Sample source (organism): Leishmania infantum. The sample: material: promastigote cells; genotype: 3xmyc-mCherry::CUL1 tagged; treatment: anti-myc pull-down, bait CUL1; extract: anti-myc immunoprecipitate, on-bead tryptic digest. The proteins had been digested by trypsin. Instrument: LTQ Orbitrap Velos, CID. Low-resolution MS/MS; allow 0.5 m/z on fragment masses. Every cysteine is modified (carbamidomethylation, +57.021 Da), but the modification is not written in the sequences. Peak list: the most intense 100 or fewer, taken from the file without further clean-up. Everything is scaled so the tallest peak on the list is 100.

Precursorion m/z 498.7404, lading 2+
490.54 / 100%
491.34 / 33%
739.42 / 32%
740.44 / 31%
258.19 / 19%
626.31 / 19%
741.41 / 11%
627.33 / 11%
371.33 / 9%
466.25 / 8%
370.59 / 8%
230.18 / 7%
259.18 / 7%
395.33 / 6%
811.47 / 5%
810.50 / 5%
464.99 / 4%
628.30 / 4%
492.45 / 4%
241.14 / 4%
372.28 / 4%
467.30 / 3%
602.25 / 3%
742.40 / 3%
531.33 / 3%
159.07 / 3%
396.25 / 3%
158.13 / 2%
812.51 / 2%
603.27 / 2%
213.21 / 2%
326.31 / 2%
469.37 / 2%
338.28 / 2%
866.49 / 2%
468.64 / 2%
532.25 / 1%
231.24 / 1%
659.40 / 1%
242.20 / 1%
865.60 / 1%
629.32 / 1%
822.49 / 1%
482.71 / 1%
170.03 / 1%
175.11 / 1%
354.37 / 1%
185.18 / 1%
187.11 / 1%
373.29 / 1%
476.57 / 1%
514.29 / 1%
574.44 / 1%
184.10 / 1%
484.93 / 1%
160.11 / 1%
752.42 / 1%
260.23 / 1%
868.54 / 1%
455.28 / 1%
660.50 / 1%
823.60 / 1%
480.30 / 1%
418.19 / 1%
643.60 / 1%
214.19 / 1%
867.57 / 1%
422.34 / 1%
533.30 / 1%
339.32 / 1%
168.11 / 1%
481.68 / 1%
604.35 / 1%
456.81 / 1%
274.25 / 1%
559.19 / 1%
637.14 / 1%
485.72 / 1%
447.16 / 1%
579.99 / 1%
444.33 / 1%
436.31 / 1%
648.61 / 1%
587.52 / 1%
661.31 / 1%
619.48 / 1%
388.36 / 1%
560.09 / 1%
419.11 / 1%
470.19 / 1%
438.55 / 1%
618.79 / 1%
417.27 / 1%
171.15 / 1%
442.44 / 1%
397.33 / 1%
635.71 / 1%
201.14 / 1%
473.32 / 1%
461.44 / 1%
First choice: WALCAGYR
Match probability: 99%
Not ruled out: none close
Elemental formula: C45H65N13O11S | Mass error: +1.5 ppm | Intensity explained: 29% | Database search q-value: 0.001 | Residues whose order the peaks leave open: G6-R8
Marked peaks:
* 158.13 = y1-NH3
* 230.18 = a2
* 241.14 = b2-NH3
* 258.19 = b2
* 371.33 = b3
* 395.33 = y3
* 466.25 = y4
* 467.30 = y4 isotope
* 531.33 = b4
* 602.25 = b5
* 626.31 = y5
* 739.42 = y6
* 810.50 = y7